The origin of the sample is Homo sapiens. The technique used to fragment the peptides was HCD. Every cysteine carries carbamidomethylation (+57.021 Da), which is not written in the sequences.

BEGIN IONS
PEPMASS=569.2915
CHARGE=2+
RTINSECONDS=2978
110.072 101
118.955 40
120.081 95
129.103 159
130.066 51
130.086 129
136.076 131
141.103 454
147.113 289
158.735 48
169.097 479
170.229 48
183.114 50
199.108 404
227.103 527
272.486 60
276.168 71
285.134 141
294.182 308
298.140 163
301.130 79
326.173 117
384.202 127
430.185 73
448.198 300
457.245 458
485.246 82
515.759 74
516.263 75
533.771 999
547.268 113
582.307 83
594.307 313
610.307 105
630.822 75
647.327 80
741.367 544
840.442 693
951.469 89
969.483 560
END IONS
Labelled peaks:
| m/z | ion |
|---|---|
| 147.113 | y1 +K |
| 294.182 | y2 +F |
| 457.245 | y3 +Y |
| 594.307 | y4 +H |
| 741.367 | y5 +F |
| 840.442 | y6 +V |
| 969.483 | y7 +E |
| 485.246 | y7^2 |
| 533.771 | y8^2 +P |
| 169.097 | b2 +AP |
| 298.140 | b3 +E |
| 129.103 | y1-H2O |
| 130.086 | y1-NH3 |
| 951.469 | y7-H2O |
| 141.103 | a2 |
| 199.108 | int PE-CO |
| 227.103 | int PE |
| 285.134 | int FH |
| 301.130 | int HY |
| 326.173 | int PEV |
| 384.202 | int VFH |
| 448.198 | int FHY |
| 547.268 | int VFHY |
| 110.072 | imm H |
| 120.081 | imm F |
| 136.076 | imm Y |
Assignment: APEVFHYFK [confident, 99%]
Chemical formula: C57H76N12O13; Calculated monoisotopic mass: 1136.5655 Da; Error: +2.6 ppm; Share of listed intensity explained: 89%; Backbone bonds with an ion: 8 of 8; Protein: Cytoplasmic tyrosine-protein kinase BMX (BMX, P51813); Species: Homo sapiens